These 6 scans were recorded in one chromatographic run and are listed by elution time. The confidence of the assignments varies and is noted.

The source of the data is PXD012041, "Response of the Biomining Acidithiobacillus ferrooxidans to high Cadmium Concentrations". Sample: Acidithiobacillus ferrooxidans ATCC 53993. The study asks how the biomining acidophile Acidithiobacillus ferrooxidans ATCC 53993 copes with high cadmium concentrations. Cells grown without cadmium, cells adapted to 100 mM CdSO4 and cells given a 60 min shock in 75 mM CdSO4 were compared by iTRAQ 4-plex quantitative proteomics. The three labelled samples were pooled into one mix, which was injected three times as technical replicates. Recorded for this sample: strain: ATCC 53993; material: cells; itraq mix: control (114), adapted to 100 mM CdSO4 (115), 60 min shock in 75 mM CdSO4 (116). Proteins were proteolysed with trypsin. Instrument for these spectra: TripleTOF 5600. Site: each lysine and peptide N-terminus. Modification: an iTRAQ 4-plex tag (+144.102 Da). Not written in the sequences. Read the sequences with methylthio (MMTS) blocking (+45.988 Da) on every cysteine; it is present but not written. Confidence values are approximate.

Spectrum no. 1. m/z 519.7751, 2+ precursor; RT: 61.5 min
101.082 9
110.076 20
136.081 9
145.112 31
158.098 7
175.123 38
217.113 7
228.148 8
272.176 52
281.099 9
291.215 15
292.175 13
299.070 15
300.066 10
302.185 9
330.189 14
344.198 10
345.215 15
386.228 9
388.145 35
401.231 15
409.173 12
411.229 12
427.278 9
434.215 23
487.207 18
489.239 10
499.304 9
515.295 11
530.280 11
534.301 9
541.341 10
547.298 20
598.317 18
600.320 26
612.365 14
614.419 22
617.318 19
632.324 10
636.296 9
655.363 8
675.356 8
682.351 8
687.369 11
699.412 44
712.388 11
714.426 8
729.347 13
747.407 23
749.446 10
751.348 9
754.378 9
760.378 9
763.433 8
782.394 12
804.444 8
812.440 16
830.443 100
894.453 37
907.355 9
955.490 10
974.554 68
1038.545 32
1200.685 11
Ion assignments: b3 (434.22); b4 (547.30); y7 (747.41); b6 (751.35)
Putative peptide: M(+15.99)AALM(+15.99)GIR
Confidence in the match: low, 40%
Other candidates: MSALM(+15.99)GIR (very low, 10%)

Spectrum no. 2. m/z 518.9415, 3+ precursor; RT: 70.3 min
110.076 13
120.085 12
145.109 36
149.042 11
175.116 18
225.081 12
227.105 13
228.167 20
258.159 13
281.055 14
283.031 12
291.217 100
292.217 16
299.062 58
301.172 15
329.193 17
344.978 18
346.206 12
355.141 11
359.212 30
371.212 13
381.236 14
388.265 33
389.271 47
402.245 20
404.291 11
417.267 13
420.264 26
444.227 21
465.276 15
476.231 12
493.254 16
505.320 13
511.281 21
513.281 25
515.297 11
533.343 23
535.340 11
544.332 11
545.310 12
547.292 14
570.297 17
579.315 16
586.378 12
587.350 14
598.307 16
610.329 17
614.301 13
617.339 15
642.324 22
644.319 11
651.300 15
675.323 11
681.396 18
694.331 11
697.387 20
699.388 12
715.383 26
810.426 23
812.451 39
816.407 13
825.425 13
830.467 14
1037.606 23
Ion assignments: tag ion (145.11); y1 (175.12); b2 (359.21); b4 (513.28); y5 (586.38); b5 (642.32); y6-H2O (697.39); y7 (812.45)
Putative peptide: VDPGETPEQALVR
Confidence in the match: low, 45%

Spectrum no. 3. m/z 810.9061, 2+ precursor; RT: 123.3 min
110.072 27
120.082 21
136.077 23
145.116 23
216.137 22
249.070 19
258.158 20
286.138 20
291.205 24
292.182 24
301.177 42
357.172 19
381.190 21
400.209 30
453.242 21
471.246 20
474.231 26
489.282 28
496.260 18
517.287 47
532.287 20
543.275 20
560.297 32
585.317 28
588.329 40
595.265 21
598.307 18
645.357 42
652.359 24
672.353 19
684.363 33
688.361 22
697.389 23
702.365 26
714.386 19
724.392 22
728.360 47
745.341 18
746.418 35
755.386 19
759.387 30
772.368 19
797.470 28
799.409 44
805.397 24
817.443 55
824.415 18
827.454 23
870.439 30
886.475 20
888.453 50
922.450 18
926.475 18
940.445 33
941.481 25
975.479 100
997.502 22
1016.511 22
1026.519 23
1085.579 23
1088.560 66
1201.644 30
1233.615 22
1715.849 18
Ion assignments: -
Putative peptide: no confident match

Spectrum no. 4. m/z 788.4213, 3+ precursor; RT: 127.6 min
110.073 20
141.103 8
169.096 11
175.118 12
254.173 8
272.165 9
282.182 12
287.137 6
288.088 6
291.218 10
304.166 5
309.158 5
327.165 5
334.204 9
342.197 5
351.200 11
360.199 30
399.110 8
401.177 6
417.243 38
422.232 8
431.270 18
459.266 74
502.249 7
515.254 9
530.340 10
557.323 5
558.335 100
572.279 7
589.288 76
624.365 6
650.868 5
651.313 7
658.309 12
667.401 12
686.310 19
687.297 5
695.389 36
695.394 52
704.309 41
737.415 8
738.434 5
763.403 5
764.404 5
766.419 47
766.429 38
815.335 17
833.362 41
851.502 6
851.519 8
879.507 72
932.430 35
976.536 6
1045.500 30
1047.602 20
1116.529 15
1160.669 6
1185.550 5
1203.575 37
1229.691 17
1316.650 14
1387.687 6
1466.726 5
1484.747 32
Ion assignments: -
Putative peptide: unassigned

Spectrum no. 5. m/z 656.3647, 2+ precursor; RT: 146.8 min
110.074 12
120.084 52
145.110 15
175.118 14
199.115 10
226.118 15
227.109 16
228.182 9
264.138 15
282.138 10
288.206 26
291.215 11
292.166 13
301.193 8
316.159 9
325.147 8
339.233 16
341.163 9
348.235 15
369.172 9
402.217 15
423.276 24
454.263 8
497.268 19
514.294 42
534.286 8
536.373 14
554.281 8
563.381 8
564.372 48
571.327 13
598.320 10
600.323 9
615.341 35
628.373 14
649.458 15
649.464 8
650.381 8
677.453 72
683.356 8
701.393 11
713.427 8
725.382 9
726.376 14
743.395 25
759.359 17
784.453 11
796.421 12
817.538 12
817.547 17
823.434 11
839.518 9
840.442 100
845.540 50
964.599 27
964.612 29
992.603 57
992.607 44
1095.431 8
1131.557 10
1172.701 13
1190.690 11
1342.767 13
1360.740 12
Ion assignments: -
Putative peptide: unassigned

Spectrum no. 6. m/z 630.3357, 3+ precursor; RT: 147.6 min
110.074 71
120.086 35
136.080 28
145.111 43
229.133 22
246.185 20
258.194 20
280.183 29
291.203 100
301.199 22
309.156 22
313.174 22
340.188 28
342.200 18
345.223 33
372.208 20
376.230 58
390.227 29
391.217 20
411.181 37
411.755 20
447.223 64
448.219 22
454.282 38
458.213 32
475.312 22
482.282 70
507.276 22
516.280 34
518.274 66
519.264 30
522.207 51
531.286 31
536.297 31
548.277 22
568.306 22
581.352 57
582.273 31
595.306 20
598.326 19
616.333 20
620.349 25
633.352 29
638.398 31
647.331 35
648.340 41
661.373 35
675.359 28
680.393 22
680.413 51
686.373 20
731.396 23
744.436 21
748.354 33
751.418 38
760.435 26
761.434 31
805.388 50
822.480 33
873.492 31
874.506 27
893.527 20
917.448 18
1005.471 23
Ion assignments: -
Putative peptide: unidentified